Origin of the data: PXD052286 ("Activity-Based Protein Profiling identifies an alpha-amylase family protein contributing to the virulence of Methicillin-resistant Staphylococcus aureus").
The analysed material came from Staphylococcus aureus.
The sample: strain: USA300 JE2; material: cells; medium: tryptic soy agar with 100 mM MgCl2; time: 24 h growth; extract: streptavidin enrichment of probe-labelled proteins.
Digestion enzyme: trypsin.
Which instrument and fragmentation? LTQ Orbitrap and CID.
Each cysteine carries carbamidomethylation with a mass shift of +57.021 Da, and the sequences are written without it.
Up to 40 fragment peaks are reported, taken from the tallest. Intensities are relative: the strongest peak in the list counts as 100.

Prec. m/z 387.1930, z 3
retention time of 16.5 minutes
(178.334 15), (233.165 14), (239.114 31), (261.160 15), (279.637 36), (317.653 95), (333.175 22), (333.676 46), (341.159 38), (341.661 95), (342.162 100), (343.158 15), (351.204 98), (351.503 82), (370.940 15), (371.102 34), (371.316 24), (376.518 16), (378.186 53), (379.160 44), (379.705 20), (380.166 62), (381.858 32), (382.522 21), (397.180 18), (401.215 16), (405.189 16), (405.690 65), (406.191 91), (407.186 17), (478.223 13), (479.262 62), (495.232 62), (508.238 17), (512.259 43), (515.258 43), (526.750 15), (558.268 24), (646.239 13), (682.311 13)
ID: NHATAWQGFK
Chance of being right: 0.90
Modified residues: none; Elemental formula: C53H74N16O14; Intensity explained: 21%
Annotation:
239.114,b5-H2O++
333.175,y5++
341.159,b6++
351.204,y3
405.189,b7++
479.262,y4
495.232,b5